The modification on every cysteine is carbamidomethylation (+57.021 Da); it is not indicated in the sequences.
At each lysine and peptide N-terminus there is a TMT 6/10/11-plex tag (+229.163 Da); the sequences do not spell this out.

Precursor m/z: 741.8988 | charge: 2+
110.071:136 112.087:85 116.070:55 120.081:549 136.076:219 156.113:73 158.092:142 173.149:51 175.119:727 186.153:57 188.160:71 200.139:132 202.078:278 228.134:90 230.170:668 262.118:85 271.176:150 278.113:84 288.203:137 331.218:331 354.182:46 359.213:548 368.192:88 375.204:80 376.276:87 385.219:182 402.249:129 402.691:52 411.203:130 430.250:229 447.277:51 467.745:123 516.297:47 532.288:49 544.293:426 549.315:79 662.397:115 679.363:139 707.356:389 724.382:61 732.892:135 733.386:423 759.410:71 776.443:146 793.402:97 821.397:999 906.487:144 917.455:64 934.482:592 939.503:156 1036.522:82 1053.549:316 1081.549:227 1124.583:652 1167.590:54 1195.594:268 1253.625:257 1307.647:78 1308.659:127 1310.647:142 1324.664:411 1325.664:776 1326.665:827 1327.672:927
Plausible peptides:
1) EANYNLFNLR: 0.99
PTMs: only the fixed ones | Elemental formula: C64[13C]4H104N17[15N]O19 | Mass error: +0.1 ppm | Share of listed intensity explained: 67% | Backbone bonds with an ion: 9 of 9 | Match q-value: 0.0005 | Source protein: Tryptophanase (EU348_13760, A0A411DPA8) | Location: 31-40 | Neutral mass: 1481.783 Da | Order not fixed by the main ion series: none
Explained peaks: 821.40 = b5, 175.12 = y1, 230.17 = cleaved tag, 1124.58 = y9, 934.48 = b6, 120.08 = imm. F, 359.21 = b1, 544.29 = b3, 733.39 = prec-17^2, 707.36 = b4, 331.22 = a1, 1053.55 = y8, 1195.59 = b8, 430.25 = b2, 1081.55 = b7, 136.08 = imm. Y, 385.22 = y3-17, 939.50 = y7, 271.18 = y2-17, 776.44 = y6, 906.49 = a6, 158.09 = y1-17, 679.36 = a4, 288.20 = y2, 732.89 = prec-18^2, 200.14 = int(NL-28), 402.25 = y3, 662.40 = y5, 793.40 = a5, 228.13 = int(NL), 112.09 = imm. R-17, 262.12 = int(FN), 278.11 = int(NY), 1036.52 = y8-17, 375.20 = int(NLF), 549.32 = y4, 759.41 = y6-17, 917.46 = b6-17, 532.29 = y4-17, 516.30 = a3

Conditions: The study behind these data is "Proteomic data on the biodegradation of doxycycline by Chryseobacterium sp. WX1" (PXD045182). Taxonomy: Chryseobacterium sp. P567. Conditions of this sample: strain: WX1; material: cells; time: 24 h; medium: doxycycline degradation medium. The proteins were cleaved with trypsin. These are HCD spectra acquired on Orbitrap Exploris 480.